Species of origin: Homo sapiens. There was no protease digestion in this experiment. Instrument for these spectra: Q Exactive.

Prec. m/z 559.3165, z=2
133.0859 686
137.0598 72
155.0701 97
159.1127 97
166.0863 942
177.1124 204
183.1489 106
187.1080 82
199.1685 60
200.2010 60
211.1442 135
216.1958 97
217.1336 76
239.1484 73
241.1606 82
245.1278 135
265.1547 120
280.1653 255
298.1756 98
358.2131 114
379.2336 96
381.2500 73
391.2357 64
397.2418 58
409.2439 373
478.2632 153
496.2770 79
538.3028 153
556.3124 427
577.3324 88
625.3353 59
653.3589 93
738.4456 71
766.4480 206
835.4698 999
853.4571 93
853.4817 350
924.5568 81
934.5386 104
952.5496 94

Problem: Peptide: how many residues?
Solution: 10 residues long.

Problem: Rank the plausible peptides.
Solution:
  FPLPTPLSVF (probable)

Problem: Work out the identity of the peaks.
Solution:
y1	166.0863
y2	265.1547
b2	245.1278
b3	358.2131
b5	556.3124
b6	653.3589
b7	766.4480
b8	853.4817
b9	952.5496
b5-18	538.3028
b8-18	835.4698
b9-18	934.5386
a2	217.1336
a9	924.5568
SV-28 internal	159.1127
PL-28 internal	183.1489
SV internal	187.1080
PL internal	211.1442
PLS-18 internal	280.1653
PLS internal	298.1756
PLSV internal	397.2418
PLPT internal	409.2439
PTPLS internal	496.2770